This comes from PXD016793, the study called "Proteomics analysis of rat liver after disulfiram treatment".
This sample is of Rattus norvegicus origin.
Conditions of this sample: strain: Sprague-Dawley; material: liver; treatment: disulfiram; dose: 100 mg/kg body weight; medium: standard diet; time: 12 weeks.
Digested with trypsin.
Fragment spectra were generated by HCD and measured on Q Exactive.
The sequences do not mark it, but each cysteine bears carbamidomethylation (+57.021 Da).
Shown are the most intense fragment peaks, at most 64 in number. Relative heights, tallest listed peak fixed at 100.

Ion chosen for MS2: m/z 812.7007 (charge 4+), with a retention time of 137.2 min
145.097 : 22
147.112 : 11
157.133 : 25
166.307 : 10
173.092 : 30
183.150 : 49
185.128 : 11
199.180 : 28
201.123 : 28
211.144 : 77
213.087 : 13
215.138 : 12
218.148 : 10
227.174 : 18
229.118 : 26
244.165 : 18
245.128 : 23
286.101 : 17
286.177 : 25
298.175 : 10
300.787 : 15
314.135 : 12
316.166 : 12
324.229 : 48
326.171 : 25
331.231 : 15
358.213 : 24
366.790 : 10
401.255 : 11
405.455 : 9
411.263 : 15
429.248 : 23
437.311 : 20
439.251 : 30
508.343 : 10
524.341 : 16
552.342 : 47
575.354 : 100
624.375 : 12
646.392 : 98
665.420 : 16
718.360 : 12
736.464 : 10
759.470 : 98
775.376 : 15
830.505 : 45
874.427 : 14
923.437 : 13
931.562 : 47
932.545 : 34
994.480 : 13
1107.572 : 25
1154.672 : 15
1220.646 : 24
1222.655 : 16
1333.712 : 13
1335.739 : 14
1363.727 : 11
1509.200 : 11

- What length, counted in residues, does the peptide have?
  29 residues.

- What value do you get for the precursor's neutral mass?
  By the relation M = (m/z − 1.00728) × 4, M is 3246.774 Da.

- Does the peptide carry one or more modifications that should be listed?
  Yes, specifically oxidation on M14.

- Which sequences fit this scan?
  * LDPLIIAFDRPFLM(+15.99)IISDTETAIAPFLAK, 99%

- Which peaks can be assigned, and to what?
  internal TA-CO = 145.097 | y1 = 147.112 | internal IA-CO = 157.133 | internal TA = 173.092 | internal PL-CO = 183.150 | internal IA = 185.128 | internal LI-CO = 199.180 | a2 = 201.123 | internal PL = 211.144 | internal DP = 213.087 | y2 = 218.148 | internal LI = 227.174 | b2 = 229.118 | internal PF = 245.128 | internal TAI = 286.177 | a3 = 298.175 | internal APF = 316.166 | internal PLI = 324.229 | b3 = 326.171 | y3 = 331.231 | internal PFL = 358.213 | internal IAPF = 429.248 | internal PLII = 437.311 | b4 = 439.251 | a5 = 524.341 | b5 = 552.342 | y5 = 575.354 | y6 = 646.392 | b6 = 665.420 | b7 = 736.464 | y7 = 759.470 | y8 = 830.505 | y9 = 931.562 | b10 = 1154.672 | y13 = 1363.727

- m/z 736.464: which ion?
  m/z 736.464 is identified as b7, representing the first 7 residues (LDPLIIA), charge 1+.